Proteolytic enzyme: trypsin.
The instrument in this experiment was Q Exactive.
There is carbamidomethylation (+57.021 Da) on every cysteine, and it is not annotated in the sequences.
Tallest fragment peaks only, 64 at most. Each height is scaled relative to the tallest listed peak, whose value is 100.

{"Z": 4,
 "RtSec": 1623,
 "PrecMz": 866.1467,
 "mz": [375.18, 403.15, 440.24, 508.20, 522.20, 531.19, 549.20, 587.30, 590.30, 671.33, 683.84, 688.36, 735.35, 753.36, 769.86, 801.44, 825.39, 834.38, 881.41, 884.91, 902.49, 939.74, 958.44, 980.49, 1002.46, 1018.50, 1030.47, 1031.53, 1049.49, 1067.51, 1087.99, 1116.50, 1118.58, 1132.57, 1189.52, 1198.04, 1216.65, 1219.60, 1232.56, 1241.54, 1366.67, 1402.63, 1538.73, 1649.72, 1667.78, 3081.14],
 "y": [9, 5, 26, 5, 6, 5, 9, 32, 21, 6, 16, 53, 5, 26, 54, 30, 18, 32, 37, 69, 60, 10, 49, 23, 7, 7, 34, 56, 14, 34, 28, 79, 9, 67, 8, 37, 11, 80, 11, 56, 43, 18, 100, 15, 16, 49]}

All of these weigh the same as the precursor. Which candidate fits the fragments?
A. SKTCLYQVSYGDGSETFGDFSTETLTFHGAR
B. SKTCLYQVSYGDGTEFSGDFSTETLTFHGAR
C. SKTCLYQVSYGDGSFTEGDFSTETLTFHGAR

C: SKTCLYQVSYGDGSFTEGDFSTETLTFHGAR. b and y ions matched to peaks: 24 for A, 23 for B and 27 for C.

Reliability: 0.99
Fragment matches: 440.24 -> y4 | 587.30 -> y5 | 590.30 -> b5 | 671.33 -> y6-NH3 | 683.84 -> y12^2 | 688.36 -> y6 | 735.35 -> b6-H2O | 753.36 -> b6 | 769.86 -> y14^2 | 801.44 -> y7 | 825.39 -> y15-H2O^2 | 834.38 -> y15^2 | 881.41 -> b7 | 884.91 -> y16^2 | 902.49 -> y8 | 958.44 -> y17^2 | 980.49 -> b8 | 1030.47 -> y19^2 | 1031.53 -> y9 | 1049.49 -> b9-H2O | 1067.51 -> b9 | 1087.99 -> y20^2 | 1116.50 -> y21^2 | 1132.57 -> y10 | 1189.52 -> y22-NH3^2 | 1198.04 -> y22^2 | 1219.60 -> y11 | 1232.56 -> y23-H2O^2 | 1241.54 -> y23^2 | 1366.67 -> y12 | 1402.63 -> b12 | 1538.73 -> y14 | 1667.78 -> y15